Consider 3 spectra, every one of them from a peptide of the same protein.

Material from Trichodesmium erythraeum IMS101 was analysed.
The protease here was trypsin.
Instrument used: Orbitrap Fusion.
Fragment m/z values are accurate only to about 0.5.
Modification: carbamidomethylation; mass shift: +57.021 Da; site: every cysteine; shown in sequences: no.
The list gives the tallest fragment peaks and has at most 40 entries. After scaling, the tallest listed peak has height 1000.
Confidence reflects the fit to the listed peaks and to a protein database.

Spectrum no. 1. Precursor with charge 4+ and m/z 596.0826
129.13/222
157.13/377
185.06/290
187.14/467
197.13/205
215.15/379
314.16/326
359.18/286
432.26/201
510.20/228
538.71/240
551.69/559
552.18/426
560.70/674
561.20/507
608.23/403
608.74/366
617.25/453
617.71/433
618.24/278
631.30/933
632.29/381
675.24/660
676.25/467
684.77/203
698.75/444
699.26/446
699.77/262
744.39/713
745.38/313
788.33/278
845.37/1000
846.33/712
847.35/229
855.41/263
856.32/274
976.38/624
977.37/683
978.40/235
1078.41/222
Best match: ALEVKPEDHTLYLQLGNTLVK [99%]
Annotation: 631.30: y6 | 744.39: y7 | 560.70: b10^2+ | 675.24: b18^3+ | 617.25: b11^2+ | 699.26: b12^2+ | 632.29: y6 isotope | 157.13: a2 | 314.16: b3 | 745.38: y7 isotope | 185.06: b2 | 359.18: y3 | 855.41: y8-NH3 | 510.20: b9^2+ | 129.13: y1-H2O

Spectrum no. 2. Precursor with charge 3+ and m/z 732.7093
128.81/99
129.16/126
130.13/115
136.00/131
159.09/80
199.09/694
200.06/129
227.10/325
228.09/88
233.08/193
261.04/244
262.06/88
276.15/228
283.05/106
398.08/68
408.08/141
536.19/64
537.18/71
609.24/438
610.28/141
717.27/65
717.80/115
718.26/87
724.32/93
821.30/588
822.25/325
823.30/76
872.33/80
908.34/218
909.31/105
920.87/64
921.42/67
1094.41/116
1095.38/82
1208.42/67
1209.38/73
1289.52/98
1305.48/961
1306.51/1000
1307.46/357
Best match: LIEPYFKPNWSPDSFLSR [99%]
Annotation: 1305.48: y11 | 199.09: a2 | 821.30: y7 | 609.24: y5 | 227.10: b2 | 822.25: y7 isotope | 908.34: y8 | 610.28: y5 isotope | 136.00: Imm-Y | 1094.41: y9 | 717.80: y12^2+ | 909.31: y8 isotope | 724.32: y6 | 262.06: y2 | 1095.38: y9 isotope | 872.33: y14^2+ | 159.09: Imm-W | 1208.42: y10 | 921.42: y15^2+

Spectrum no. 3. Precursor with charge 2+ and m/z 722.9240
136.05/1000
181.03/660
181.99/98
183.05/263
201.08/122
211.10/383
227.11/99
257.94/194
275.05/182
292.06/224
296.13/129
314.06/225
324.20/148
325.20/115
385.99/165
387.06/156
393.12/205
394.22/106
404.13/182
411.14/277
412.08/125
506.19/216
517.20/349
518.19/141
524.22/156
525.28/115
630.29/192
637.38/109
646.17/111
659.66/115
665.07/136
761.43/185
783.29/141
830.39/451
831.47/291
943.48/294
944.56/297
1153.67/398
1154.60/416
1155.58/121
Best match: YQPLISIILQEK [99%]
Annotation: 830.39: y7 | 1153.67: y10 | 517.20: y4 | 943.48: y8 | 831.47: y7 isotope | 292.06: b2 | 630.29: y5 | 404.13: y3 | 275.05: b2-NH3 | 518.19: y4 isotope

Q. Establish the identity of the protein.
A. Glycosyl transferase, family 2 (Tery_2707, Q111C8).

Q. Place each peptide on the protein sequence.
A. ALEVKPEDHTLYLQLGNTLVK (702-722), YQPLISIILQEK (835-846), LIEPYFKPNWSPDSFLSR (956-973).

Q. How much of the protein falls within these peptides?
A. 3%, that is 51 of 1486 residues.